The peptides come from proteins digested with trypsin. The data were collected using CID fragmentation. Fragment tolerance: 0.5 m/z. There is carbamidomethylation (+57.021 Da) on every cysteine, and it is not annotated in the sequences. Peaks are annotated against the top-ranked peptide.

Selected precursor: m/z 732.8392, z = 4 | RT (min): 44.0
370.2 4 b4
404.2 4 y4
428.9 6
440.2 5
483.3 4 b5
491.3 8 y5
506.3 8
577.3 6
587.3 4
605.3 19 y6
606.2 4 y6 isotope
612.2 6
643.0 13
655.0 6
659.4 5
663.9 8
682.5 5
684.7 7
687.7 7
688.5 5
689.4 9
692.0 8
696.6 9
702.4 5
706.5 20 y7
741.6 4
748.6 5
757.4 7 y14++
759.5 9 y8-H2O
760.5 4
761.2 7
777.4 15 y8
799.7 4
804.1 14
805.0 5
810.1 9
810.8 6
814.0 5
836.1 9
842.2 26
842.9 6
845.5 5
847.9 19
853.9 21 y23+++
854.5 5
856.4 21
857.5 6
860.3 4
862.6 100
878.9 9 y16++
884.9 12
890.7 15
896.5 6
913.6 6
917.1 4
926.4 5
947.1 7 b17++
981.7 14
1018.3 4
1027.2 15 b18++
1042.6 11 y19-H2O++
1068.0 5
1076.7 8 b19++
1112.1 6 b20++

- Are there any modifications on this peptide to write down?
  None to report.

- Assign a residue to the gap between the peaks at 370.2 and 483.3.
  The two peaks differ by 113.1; this matches leucine or isoleucine (L/I), residue mass 113.1.

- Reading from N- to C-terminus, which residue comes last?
  The residue is arginine (R).

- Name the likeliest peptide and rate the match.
  GALQIEQSEESDQGKYECVATNSAGTR
Probability correct: 99%

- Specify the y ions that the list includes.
  y4, y5, y6, y7, y8, y14, y16 and y23.

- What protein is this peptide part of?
  Receptor-type tyrosine-protein phosphatase delta (Ptprd, Q64487, Mus musculus), residues 190 to 216 (other genes whose proteins hold it: 1).